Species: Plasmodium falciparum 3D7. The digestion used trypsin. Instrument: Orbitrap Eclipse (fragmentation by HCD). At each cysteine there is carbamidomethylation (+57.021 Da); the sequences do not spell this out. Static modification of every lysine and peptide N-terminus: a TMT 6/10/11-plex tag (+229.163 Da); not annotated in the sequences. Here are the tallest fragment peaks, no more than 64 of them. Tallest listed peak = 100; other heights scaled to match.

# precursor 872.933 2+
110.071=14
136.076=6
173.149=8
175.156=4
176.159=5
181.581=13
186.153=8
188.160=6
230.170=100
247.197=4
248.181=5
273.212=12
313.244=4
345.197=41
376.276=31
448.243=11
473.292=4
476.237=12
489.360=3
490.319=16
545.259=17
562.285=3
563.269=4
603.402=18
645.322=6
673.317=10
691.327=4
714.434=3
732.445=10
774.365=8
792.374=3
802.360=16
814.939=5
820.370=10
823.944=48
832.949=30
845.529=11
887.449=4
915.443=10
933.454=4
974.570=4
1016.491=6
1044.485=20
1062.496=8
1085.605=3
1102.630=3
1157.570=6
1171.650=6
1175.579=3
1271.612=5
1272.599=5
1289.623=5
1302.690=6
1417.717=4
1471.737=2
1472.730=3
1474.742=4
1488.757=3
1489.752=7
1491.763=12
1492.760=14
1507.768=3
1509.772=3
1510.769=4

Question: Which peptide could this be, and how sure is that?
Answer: DMS[Phospho]QELELNK (prob. 99%)

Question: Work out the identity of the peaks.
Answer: intact tag (230.170); b1 (345.197); y1 (376.276); a2 (448.243); y2-NH3 (473.292); b2 (476.237); y2 (490.319); b3-H3PO4 (545.259); y3 (603.402); b4-H3PO4 (673.317); y4-H2O (714.434); y4 (732.445); b5-H3PO4 (802.360); parent-H3PO4 2+ (823.944); y5 (845.529); b6-H3PO4 (915.443); y6 (974.570); b7-H3PO4 (1044.485); y7-NH3 (1085.605); y7 (1102.630); b8-H3PO4 (1157.570); y8-H3PO4 (1171.650); b9-H3PO4 (1271.612); y9-H3PO4 (1302.690)

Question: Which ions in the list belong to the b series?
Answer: b1 and b2.

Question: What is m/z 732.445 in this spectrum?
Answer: For m/z 732.445, the assignment is y4: the last 4 residues (ELNK), charge 1+.

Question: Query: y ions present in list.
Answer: y1, y2, y3, y4, y5, y6 and y7.

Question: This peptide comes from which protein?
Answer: Acyl-CoA synthetase (PF3D7_0731600, Q8I6Z1), residues 802 to 811.